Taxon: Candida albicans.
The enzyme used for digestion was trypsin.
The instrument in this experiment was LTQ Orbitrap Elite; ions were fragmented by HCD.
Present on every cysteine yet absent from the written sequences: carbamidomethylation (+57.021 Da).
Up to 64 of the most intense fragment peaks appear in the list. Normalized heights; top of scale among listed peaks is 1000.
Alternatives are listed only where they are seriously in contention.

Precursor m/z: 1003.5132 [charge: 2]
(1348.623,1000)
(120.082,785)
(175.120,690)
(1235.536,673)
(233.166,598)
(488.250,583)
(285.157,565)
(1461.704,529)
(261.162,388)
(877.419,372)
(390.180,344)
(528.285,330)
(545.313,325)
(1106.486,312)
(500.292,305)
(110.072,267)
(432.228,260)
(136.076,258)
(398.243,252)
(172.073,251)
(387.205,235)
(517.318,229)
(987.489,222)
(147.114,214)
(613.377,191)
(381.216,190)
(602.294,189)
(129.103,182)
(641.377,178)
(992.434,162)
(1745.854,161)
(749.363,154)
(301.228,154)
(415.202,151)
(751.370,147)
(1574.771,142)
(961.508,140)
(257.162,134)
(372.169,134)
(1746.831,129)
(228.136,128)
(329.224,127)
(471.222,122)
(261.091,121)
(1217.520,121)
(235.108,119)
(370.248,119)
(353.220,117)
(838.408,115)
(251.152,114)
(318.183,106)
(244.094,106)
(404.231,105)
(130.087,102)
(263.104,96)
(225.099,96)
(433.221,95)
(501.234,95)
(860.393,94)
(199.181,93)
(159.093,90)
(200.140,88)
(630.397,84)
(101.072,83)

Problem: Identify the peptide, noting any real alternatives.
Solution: FIGNLIIENDQFNPTDR
Confidence in the match: highly likely, 90%

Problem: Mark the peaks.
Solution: 175.120: y1, 488.250: y4, 602.294: y5, 749.363: y6, 877.419: y7, 1106.486: y9, 1235.536: y10, 1348.623: y11, 1461.704: y12, 1745.854: y15, 261.162: b2, 318.183: b3, 432.228: b4, 545.313: b5, 471.222: y4-NH3, 860.393: y7-NH3, 1217.520: y10-H2O, 415.202: b4-NH3, 528.285: b5-NH3, 641.377: b6-NH3, 233.166: a2, 404.231: a4, 517.318: a5, 172.073: internal-GN, 200.140: internal-NL-CO, 228.136: internal-NL, 244.094: internal-EN, 285.157: internal-IGN, 390.180: internal-QFN, 398.243: internal-IGNL, 101.072: Q immonium, 120.082: F immonium

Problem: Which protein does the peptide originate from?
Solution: Nucleocytoplasmic transporter (CAALFM_C405180CA, A0A1D8PM92), residues 1375 to 1391.

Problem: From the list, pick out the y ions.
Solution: y1, y4, y5, y6, y7, y9, y10, y11, y12 and y15.

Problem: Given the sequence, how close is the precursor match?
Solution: Referenced to the computed m/z of 1003.5025, the error is +10.6 ppm.